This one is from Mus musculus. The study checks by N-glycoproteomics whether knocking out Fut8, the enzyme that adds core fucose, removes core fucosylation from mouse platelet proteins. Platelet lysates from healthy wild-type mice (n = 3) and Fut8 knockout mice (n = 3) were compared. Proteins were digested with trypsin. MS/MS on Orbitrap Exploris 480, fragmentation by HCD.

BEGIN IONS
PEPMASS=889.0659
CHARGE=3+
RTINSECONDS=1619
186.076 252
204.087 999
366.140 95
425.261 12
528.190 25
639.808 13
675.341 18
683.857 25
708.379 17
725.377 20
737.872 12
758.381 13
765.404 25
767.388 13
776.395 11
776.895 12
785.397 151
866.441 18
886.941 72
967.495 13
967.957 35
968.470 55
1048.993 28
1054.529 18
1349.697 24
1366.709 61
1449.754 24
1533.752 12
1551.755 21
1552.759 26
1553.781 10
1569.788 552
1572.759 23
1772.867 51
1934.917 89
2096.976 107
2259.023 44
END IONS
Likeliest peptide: VVN(HexNAc4Hex3)STTGPGEHLR (90%)
PTMs: an N-glycan of composition HexNAc4Hex3 on N3 | Chemical formula: C107H177N23O55 | Calculated monoisotopic mass: 2664.1760 Da | Precursor error: -0.1 ppm | Intensity explained: 90% | Cleavages seen: 6 of 12 | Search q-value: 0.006 | From protein: Thrombospondin-1 (Thbs1, P35441) | Location: 1065-1077 | Order not shown by the fragments: V1-N3, P8-E10, H11-R13
Labelled peaks:
  186.076 HexNAc-H2O
  204.087 HexNAc
  366.140 HexHexNAc
  425.261 y3
  528.190 Hex2HexNAc
  683.857 Y0++
  708.379 y6
  765.404 y7
  785.397 Y1++
  866.441 y8
  886.941 Y2++
  967.495 y9
  967.957 Y3++
  1048.993 Y4++
  1054.529 y10
  1366.709 Y0
  1569.788 Y1
  1772.867 Y2
  1934.917 Y3
  2096.976 Y4
  2259.023 Y5